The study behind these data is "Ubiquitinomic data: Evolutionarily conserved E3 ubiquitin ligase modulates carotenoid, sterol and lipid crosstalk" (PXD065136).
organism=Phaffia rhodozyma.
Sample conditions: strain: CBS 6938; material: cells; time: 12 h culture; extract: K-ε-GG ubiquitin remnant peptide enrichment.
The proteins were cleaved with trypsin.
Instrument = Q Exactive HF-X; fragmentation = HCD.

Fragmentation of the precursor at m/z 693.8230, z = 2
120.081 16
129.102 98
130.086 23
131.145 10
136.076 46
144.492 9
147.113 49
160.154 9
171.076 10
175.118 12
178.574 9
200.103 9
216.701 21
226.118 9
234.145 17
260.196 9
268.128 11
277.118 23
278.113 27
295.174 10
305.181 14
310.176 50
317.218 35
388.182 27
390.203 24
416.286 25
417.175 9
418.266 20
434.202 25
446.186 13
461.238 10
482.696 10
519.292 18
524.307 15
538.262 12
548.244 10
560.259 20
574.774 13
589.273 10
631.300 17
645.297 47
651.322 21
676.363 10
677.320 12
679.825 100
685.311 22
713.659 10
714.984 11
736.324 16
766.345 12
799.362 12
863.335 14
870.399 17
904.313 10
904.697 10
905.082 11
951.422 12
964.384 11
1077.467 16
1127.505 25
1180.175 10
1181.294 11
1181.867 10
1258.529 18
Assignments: y1 (147.113) | y2 (310.176) | y4 (524.307) | y6 (799.362) | y7 (870.399) | y9 (1127.505) | y10 (1258.529) | b7 (863.335) | b8 (964.384) | b8^2 (482.696) | b9 (1077.467) | y1-18 (129.102) | y1-17 (130.086) | prec-17^2 (685.311) | Y immonium (136.076)
Peptide call: KMEQAC(cam)DTLYK (confidence 0.99)
Error: -0.3 ppm; Explained intensity: 34%; Bonds covered: 8 of 10; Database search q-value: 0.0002; Measured neutral mass: 1385.631 Da; Residues the ladder does not order: E3-Q4, C6-D7